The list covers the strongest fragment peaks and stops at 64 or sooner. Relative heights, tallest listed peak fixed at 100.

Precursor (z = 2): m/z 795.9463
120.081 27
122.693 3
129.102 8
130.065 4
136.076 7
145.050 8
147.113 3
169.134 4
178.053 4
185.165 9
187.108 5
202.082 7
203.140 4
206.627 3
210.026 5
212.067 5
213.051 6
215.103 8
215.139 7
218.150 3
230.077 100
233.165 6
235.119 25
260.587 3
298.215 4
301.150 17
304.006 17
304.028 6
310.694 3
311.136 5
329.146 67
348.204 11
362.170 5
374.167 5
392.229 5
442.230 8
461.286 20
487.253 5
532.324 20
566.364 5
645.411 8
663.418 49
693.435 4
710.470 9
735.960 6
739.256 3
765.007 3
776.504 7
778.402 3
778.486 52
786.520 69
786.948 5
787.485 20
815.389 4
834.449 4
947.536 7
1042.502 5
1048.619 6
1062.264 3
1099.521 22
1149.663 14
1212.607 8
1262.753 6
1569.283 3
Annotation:
y2 203.140
y5 566.364
y6 663.418
y7 776.504
y10 1048.619
y11 1149.663
y12 1262.753
b2 230.077
b3 329.146
b4 442.230
b8 815.389
y3-18 298.215
b2-18 212.067
b2-17 213.051
b3-18 311.136
a2 202.082
a3 301.150
precursor-18^2+ 786.948
int(IPH) 348.204
int(TSNA) 374.167
int(IPHL) 461.286
int(PHLLA) 532.324
Likeliest peptide: DNVITSNAIPHLLAL (confident)
Modified residues: none; Formula: C71H119N19O22; Theoretical neutral mass: 1589.8777 Da; Precursor mass error: +0.2 ppm; Intensity explained: 47%; Protein: Importin subunit alpha-8 (KPNA7, A9QM74); Taxon: Homo sapiens; Neutral mass: 1589.878 Da; Residues whose order the peaks leave open: D1-N2, S6-A8, H11-L13, A14-L15

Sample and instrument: Sample organism: Homo sapiens. The sample: material: oocyte (single cell); time: metaphase II; treatment: in vivo maturation. Proteins were digested with trypsin. MS/MS on Q Exactive HF, fragmentation by HCD.